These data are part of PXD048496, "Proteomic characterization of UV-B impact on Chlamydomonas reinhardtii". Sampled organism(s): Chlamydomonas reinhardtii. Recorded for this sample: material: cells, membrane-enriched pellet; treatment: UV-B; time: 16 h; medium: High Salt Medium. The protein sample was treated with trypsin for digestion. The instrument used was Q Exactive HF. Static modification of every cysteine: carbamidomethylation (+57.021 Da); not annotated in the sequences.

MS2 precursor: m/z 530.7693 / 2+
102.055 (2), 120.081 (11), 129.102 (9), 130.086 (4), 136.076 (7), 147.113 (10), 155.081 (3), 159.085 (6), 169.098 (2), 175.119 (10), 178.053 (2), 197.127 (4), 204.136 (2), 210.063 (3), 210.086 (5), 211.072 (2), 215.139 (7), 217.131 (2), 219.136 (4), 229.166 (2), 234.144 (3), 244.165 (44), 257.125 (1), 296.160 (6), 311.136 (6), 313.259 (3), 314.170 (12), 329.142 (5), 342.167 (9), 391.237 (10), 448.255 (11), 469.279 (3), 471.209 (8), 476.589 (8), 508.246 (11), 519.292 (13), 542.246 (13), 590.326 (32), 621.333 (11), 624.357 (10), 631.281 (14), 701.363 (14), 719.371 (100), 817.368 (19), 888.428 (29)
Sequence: (fo)-EAIEAAGFPK
Assignment confidence: 0.90
Other possibilities: nothing close
Molecular formula: C48H73N11O16; Calculated monoisotopic mass: 1059.5237 Da; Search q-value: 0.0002; From protein: Mitochondrial substrate carrier protein (CHLRE_16g672650v5, A0A2K3CVN0); Protein's organism: Chlamydomonas reinhardtii; Residues the ladder does not order: E1-I3
Matched peaks:
102.055 2 imm(E)
120.081 11 imm(F)
129.102 9 y1-H2O
130.086 4 y1-NH3
136.076 7 ?
147.113 10 y1
155.081 3 ?
159.085 6 ?
169.098 2 ?
175.119 10 ?
178.053 2 ?
197.127 4 ?
204.136 2 ?
210.063 3 ?
210.086 5 ?
211.072 2 b2-H2O
215.139 7 ?
217.131 2 ?
219.136 4 ?
229.166 2 ?
234.144 3 ?
244.165 44 y2
257.125 1 ?
296.160 6 ?
311.136 6 ?
313.259 3 ?
314.170 12 a3
329.142 5 ?
342.167 9 b3
391.237 10 y3
448.255 11 y4
469.279 3 ?
471.209 8 b4
476.589 8 ?
508.246 11 ?
519.292 13 y5
542.246 13 b5
590.326 32 y6
621.333 11 ?
624.357 10 ?
631.281 14 ?
701.363 14 y7-H2O
719.371 100 y7
817.368 19 b8
888.428 29 ?